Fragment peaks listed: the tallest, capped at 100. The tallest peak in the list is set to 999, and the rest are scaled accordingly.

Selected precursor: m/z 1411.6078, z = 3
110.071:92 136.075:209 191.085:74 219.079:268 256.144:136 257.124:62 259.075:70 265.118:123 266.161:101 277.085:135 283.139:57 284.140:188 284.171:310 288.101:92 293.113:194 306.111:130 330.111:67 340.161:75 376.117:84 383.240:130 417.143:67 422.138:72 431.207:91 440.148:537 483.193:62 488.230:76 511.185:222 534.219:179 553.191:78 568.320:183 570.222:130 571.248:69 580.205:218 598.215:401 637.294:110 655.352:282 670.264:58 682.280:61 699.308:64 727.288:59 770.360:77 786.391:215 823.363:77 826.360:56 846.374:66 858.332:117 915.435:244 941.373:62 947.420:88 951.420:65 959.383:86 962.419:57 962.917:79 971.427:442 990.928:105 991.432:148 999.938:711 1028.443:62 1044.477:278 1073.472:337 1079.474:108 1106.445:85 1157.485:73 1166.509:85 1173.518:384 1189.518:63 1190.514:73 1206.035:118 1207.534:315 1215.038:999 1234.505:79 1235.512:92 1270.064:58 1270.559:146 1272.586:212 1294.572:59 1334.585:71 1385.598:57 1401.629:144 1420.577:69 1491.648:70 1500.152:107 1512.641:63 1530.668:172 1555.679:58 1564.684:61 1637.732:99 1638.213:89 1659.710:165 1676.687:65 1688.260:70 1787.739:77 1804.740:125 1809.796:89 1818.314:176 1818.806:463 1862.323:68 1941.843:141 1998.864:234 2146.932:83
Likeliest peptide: YEM(+15.99)ASPYTFQGEQQQPWFGPGQEEEVEEEMSGQVHK (high)
Mods: oxidation on M3
Formula: C185H262N46O65S2
Calculated mass: 4231.8052 Da
Matched intensity: 84%
Precursor neutral mass: 4231.802 Da
Fragment assignments: y2 +HK at 284.171, y3 +V at 383.240, y5 +GQ at 568.320, y6 +S at 655.352, y7 +M at 786.391, y8 +E at 915.435, y9 +E at 1044.477, y10 +E at 1173.518, y11 +V at 1272.586, y12 +E at 1401.629, y13 +E at 1530.668, y14 +E at 1659.710, y17 +PGQ at 1941.843, y17^2 at 971.427, y18 +G at 1998.864, y18^2 at 999.938, y19^2 +F at 1073.472, y20^2 +W at 1166.509, y21^2 +P at 1215.038, y26^2 at 1500.152, y28^2 +FQ at 1637.732, y31^2 +PYT at 1818.314, b2 +YE at 293.113, b3 +M(+15.99) at 440.148, b4 +A at 511.185, b5 +S at 598.215, b7 +PY at 858.332, b8 +T at 959.383, b9 +F at 1106.445, b10 +Q at 1234.505, b12 +GE at 1420.577, b14 +QQ at 1676.687, b15 +Q at 1804.740, y2-H2O at 266.161, y17-H2O^2 at 962.419, y17-NH3^2 at 962.917, y18-H2O^2 at 990.928, y18-NH3^2 at 991.432, y21-H2O^2 at 1206.035, y22-H2O^2 at 1270.064, y22-NH3^2 at 1270.559, y23-NH3^2 at 1334.585, y26-NH3^2 at 1491.648, y27-NH3^2 at 1555.679, y31-NH3^2 at 1809.796, b3-H2O at 422.138, b5-CH4SO at 534.219, b5-H2O at 580.205, b8-H2O at 941.373, a2 at 265.118, a4 at 483.193, a5 at 570.222, M(+15.99)A-CO internal at 191.085, M(+15.99)A internal at 219.079, PW-CO internal at 256.144, QQ internal at 257.124, EM(+15.99)-H2O internal at 259.075, EM(+15.99) internal at 277.085, PGQ internal at 283.139, PW internal at 284.140, M(+15.99)AS-H2O internal at 288.101, M(+15.99)AS internal at 306.111, GPGQ internal at 340.161, PWF internal at 431.207, PWFG internal at 488.230, PYTFQ internal at 637.294, PGQEEE internal at 670.264, imm H at 110.071, imm Y at 136.075, b10 13C at 1235.512, y31^2 13C at 1818.806

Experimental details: Alkaline extraction (pH 12.5), acid precipitation (pH 4.5), resolubilization at pH 7.2, 3 kDa ultrafiltration; DTT/IAA, S-trap trypsin digestion; nanoLC C18 100-min gradient, Orbitrap Exploris 480 DDA. Recorded for this sample: organism: Brassica napus; material: rapeseed protein isolate; extract: alkaline extraction, acid precipitation, soluble at pH 7.2, ultrafiltration 3 kDa. Enzyme used for proteolysis: trypsin. The instrument was Orbitrap Exploris 480, and the fragmentation method was HCD.